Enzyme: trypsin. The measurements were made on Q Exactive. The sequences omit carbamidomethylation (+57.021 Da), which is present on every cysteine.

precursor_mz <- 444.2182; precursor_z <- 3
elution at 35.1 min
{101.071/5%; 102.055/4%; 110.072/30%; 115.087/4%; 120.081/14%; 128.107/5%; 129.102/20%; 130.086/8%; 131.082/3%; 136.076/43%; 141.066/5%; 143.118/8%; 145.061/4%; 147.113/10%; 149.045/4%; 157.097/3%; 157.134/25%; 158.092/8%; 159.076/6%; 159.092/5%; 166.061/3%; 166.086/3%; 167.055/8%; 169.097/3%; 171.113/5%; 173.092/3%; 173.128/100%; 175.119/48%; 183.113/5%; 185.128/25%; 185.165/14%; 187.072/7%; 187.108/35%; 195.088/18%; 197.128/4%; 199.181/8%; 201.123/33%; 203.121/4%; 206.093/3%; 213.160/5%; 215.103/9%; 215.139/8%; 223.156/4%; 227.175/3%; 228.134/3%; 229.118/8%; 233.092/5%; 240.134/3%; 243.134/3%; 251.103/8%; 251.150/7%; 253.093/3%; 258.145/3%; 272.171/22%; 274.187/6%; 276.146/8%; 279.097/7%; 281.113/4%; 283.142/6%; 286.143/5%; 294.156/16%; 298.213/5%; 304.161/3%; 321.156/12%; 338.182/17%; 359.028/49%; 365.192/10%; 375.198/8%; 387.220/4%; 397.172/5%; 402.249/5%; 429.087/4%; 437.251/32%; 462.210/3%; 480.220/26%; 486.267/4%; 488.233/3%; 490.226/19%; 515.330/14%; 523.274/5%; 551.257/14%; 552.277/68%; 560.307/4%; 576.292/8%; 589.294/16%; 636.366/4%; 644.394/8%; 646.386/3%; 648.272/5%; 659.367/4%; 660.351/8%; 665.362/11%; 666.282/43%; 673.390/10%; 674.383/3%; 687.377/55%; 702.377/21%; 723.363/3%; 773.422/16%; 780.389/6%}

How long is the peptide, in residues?
Its length is 12 residues.

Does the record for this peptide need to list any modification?
No, none to report.

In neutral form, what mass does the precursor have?
In daltons, 1329.633, from (m/z − 1.00728) × 3.

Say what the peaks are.
mz,ion
110.072,immonium H
136.076,immonium Y
158.092,y1-NH3
175.119,y1
195.088,b2
228.134,int. GVA
276.146,b3-H2O
294.156,b3
321.156,y2-NH3
338.182,y2
365.192,b4
437.251,y3
462.210,b5-H2O
480.220,b5
488.233,b10-H2O^2
551.257,b6
552.277,y4
648.272,b7-H2O
665.362,y5
666.282,b7
780.389,y6

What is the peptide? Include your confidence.
HGVADADIDVYR (0.99)